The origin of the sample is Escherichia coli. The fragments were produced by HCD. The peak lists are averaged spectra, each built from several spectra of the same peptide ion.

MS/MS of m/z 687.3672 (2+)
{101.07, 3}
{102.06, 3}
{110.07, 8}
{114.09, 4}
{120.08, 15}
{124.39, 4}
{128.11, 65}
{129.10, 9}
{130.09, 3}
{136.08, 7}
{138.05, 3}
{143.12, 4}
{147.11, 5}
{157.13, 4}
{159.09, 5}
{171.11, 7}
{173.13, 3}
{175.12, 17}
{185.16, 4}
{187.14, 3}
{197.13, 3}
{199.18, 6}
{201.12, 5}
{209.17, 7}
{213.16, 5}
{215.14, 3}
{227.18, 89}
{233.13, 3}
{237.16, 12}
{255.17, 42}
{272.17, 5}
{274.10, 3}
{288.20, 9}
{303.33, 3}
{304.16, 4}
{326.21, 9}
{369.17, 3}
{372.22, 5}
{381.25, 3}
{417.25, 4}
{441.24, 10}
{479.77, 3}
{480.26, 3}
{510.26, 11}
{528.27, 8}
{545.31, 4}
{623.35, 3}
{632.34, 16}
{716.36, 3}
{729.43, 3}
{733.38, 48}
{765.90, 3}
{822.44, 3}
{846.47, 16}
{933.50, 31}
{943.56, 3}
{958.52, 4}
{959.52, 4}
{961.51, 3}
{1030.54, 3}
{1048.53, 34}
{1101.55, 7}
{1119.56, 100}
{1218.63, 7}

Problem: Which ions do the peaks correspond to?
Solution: 175.12 is y1 +R; 304.16 is y2 +E; 417.25 is y3 +L; 545.31 is y4 +Q; 632.34 is y5 +S; 733.38 is y6 +T; 846.47 is y7 +I; 933.50 is y8 +S; 1048.53 is y9 +D; 1119.56 is y10 +A; 1218.63 is y11 +V; 255.17 is b2 +(+42.01)-LV; 326.21 is b3 +A; 441.24 is b4 +D; 528.27 is b5 +S; 716.36 is y6-17; 1101.55 is y10-18; 237.16 is b2-18; 510.26 is b5-18; 623.35 is b6-18; 128.11 is a1; 227.18 is a2; 143.12 is int(VA-28); 171.11 is int(VA); 173.13 is int(SI-28); 187.14 is int(IT-28); 197.13 is int(IT-18); 201.12 is int(SI); 215.14 is int(IT); 274.10 is int(ADS); 101.07 is imm(Q); 102.06 is imm(E)

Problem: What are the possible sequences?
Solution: (+42.01)-LVADSITSQLER (prob. 99%)

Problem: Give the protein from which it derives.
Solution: Small ribosomal subunit protein uS3 (rpsC, P0A7V3), residues 115 to 126.

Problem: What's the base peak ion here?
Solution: Ion: y10. m/z: 1119.56. Corresponds to the last 10 residues (ADSITSQLER), charge 1+.